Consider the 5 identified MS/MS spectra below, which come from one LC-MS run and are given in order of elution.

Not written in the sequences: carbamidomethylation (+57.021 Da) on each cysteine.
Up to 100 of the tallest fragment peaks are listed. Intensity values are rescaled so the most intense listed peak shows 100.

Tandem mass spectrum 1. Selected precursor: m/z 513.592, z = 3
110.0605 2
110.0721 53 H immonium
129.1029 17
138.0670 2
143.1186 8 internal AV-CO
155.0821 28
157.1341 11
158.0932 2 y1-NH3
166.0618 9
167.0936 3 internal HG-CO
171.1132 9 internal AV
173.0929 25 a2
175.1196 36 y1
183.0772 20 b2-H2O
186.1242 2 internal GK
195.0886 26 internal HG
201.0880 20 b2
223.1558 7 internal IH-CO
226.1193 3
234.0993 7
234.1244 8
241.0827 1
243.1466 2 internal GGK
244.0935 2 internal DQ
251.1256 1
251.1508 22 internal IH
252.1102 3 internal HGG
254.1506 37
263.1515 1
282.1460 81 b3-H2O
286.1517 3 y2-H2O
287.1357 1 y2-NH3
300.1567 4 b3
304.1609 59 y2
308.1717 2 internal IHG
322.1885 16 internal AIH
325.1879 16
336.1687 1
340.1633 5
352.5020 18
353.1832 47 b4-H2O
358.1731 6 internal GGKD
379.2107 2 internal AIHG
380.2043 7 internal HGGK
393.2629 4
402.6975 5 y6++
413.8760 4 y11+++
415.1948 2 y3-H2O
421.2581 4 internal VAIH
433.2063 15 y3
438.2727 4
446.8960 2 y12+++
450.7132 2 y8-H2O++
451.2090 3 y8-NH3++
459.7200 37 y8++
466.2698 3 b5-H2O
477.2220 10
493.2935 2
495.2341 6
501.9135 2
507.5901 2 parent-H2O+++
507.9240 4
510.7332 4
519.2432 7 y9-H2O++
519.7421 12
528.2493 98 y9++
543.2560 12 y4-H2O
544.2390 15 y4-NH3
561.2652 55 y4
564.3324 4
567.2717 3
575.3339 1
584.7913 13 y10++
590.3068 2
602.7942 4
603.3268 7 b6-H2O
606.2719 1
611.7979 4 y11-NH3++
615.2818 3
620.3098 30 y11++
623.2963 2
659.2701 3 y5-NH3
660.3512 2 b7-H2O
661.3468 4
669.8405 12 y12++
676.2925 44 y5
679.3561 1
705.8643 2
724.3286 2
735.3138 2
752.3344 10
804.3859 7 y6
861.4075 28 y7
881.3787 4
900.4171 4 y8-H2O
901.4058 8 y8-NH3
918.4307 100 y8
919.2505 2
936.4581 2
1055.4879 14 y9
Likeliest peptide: EAVAIHGGKDQEER
Assignment confidence: 99%
Other possibilities: n/a
Modified residues: none
Share of listed intensity explained: 79%
Bonds covered: 12 of 13
Taxon: Homo sapiens

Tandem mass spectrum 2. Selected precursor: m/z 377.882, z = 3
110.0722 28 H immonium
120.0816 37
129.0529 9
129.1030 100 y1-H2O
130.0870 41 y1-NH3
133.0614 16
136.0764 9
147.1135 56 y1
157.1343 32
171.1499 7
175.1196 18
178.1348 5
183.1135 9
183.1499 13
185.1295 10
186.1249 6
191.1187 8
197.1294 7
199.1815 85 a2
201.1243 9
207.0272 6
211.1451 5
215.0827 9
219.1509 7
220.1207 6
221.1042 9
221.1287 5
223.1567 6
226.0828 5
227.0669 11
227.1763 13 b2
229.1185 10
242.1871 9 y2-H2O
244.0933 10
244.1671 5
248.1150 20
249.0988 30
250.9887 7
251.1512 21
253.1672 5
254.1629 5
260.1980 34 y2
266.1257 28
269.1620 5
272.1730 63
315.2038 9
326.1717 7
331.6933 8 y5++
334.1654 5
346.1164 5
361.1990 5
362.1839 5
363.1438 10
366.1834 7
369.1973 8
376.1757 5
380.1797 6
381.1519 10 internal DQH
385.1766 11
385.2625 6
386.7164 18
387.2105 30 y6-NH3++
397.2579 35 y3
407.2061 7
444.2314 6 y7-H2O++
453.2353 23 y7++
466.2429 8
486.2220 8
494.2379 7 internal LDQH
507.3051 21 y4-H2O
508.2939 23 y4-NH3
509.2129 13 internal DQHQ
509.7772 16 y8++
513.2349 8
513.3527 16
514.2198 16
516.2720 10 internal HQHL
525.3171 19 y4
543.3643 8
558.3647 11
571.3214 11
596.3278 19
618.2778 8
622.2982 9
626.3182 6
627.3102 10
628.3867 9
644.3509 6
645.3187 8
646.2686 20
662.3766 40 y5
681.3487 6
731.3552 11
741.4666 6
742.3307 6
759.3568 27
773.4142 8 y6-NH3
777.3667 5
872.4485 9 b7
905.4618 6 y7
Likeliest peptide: LLDQHQHLK
Assignment confidence: 99%
Other possibilities: n/a
Modified residues: none
Share of listed intensity explained: 44%
Bonds covered: 7 of 8
Taxon: Homo sapiens

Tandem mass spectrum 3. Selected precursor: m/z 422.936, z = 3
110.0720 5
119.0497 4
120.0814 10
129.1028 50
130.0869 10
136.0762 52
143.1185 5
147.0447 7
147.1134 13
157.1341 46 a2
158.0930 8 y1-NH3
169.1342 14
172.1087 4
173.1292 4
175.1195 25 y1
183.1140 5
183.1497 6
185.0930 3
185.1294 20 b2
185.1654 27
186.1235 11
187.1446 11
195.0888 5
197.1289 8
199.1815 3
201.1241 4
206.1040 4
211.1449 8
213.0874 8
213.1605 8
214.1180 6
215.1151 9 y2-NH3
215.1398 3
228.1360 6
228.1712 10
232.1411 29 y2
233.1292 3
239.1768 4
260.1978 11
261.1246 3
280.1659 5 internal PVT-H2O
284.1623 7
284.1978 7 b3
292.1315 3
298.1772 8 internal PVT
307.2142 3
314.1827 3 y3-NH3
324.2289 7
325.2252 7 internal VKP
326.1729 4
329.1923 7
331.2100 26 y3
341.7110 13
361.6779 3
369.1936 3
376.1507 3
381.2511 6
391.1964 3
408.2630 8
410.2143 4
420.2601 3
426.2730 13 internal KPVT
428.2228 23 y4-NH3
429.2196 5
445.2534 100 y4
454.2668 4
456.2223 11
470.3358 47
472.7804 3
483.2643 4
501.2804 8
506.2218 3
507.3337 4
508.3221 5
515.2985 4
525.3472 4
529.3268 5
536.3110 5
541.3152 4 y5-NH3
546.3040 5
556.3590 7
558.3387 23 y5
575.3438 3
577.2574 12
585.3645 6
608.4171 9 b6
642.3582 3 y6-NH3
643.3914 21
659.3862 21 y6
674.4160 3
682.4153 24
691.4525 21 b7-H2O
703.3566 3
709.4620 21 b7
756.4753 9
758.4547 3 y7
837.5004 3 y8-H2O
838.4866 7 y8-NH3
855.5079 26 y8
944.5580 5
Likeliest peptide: ALVKPVTINVGR
Assignment confidence: 99%
Other possibilities: n/a
Modified residues: none
Share of listed intensity explained: 43%
Bonds covered: 10 of 11
Taxon: Homo sapiens

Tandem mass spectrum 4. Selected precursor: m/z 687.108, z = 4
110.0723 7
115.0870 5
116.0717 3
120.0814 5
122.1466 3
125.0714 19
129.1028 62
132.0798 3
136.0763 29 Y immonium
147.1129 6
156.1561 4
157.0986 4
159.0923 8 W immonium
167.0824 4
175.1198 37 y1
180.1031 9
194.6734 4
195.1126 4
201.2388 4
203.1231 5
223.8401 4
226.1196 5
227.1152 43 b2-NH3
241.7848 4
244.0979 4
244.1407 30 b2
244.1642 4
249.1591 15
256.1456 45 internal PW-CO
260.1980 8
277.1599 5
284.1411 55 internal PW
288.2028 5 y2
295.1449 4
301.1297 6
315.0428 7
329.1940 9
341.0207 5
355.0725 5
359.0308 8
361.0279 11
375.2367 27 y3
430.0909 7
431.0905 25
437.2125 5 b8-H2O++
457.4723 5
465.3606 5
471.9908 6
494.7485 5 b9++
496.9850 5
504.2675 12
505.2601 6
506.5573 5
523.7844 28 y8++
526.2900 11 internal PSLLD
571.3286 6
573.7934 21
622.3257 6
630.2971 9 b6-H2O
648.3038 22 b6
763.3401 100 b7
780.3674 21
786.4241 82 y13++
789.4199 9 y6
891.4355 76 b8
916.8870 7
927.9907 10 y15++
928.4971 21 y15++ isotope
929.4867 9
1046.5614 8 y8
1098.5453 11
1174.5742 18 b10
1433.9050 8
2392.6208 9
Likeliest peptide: SRPYGSDKPWPSLLDKEREESLR
Assignment confidence: 99%
Other possibilities: n/a
Modified residues: none
Share of listed intensity explained: 61%
Bonds covered: 11 of 22
Taxon: Homo sapiens

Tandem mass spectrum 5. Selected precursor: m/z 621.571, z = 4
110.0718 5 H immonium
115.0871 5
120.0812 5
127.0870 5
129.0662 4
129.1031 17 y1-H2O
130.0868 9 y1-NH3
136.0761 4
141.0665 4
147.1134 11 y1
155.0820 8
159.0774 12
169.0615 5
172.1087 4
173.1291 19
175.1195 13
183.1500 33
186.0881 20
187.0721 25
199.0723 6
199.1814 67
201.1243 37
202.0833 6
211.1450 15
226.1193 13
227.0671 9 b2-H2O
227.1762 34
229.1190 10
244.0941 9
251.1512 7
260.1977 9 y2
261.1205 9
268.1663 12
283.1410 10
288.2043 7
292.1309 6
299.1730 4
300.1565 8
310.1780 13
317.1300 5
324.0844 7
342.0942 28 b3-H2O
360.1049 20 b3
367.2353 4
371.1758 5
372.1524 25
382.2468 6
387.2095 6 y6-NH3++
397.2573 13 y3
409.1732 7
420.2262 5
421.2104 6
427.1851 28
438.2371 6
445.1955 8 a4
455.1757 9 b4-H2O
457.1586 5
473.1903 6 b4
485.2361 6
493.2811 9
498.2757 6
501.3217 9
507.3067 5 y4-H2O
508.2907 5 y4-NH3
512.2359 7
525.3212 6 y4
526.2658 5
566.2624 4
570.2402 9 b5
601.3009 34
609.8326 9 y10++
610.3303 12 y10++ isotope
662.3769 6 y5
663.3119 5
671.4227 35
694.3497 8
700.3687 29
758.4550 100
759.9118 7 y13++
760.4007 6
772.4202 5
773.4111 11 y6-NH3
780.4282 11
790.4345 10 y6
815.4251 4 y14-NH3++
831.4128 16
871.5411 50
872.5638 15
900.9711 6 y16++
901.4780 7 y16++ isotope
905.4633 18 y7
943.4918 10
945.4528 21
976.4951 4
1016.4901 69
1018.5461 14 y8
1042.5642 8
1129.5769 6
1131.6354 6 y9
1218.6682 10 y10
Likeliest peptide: EDDIPLGPQSNVSLLDQHQHLK
Assignment confidence: 99%
Other possibilities: n/a
Modified residues: none
Share of listed intensity explained: 22%
Bonds covered: 15 of 21
Taxon: Homo sapiens

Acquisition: The biological source of the sample is Homo sapiens. Precursors were fragmented using HCD.